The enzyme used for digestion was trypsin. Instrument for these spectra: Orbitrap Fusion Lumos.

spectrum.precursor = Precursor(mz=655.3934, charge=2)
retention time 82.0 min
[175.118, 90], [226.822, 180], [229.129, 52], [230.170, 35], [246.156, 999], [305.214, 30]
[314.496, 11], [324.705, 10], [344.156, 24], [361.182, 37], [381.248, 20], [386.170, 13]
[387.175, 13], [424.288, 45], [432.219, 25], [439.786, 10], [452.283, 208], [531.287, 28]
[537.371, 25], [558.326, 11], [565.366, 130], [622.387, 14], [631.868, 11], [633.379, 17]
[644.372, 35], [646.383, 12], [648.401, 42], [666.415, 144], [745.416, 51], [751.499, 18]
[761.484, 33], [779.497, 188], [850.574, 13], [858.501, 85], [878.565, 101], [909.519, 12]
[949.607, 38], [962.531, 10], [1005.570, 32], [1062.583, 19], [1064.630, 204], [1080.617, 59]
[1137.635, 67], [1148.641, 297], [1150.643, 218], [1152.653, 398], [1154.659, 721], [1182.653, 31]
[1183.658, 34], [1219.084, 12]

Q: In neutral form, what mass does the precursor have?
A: M = (m/z − 1.00728) × 2 = 1308.772 Da.

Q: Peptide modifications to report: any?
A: Yes. Modification(s): a TMTpro tag on the N-terminus.

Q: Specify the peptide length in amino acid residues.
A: Its length is 9 residues.

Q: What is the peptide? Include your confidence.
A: [TMTpro]-FITLVADAR
Probability: 99%

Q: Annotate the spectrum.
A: 175.118 = y(1) | 229.129 = y(2)-NH3 | 246.156 = y(2) | 305.214 = cleaved tag | 344.156 = y(3)-NH3 | 361.182 = y(3) | 424.288 = a(1) | 432.219 = y(4) | 452.283 = b(1) | 531.287 = y(5) | 537.371 = a(2) | 565.366 = b(2) | 644.372 = y(6) | 646.383 = precursor-H2O 2+ | 648.401 = b(3)-H2O | 666.415 = b(3) | 745.416 = y(7) | 751.499 = a(4) | 761.484 = b(4)-H2O | 779.497 = b(4) | 850.574 = a(5) | 858.501 = y(8) | 878.565 = b(5) | 949.607 = b(6) | 1064.630 = b(7)